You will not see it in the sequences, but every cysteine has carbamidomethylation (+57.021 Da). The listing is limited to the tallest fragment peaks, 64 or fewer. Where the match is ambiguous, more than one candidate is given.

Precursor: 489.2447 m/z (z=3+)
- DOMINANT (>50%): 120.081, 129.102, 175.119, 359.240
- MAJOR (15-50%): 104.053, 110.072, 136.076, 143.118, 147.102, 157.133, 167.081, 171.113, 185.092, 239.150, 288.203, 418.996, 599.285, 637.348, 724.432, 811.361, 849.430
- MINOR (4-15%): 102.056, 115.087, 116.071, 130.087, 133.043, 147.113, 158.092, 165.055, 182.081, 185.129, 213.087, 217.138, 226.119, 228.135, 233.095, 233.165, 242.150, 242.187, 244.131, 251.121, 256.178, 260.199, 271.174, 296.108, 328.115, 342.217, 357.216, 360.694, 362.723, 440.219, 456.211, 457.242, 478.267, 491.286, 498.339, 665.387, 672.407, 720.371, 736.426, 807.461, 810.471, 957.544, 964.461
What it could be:
#1 EMLKDPDFMALR | 0.99
Mods: none; Elemental formula: C64H104N16O19S2; Monoisotopic mass: 1464.7105 Da; Mass error: +1.2 ppm; Explained intensity: 50%; Protein: Calcium-transporting ATPase (CHLRE_09g388850v5, A0A2K3DDM4); Taxon: Chlamydomonas reinhardtii; Precursor neutral mass: 1464.712 Da; Residues the ladder does not order: E1-K4, P6-D7, F8-M9
Fragment annotation: 175.119 = y1; 288.203 = y2; 359.240 = y3; 637.348 = y5; 849.430 = y7; 964.461 = y8; 158.092 = y1-NH3; 271.174 = y2-NH3; 342.217 = y3-NH3; 599.285 = b5-H2O; 811.361 = b7-H2O; 102.056 = a1; 233.095 = a2; 157.133 = int(AL-CO); 185.092 = int(DP-CO); 185.129 = int(AL); 213.087 = int(DP); 242.187 = int(LK); 244.131 = int(KD); 328.115 = int(DPD); 357.216 = int(LKD); 456.211 = int(KDPD); 104.053 = M immonium; 120.081 = F immonium

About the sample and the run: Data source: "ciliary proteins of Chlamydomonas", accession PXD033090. Species of origin: Chlamydomonas reinhardtii. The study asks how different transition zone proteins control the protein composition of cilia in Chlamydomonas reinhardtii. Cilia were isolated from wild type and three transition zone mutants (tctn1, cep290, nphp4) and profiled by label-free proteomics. Conditions of this sample: strain: 21gr (CC-1690, mt+); genotype: wild type; material: cilia. Peptides were generated by digestion with trypsin. The spectra come from Q Exactive HF, and fragmentation was by HCD.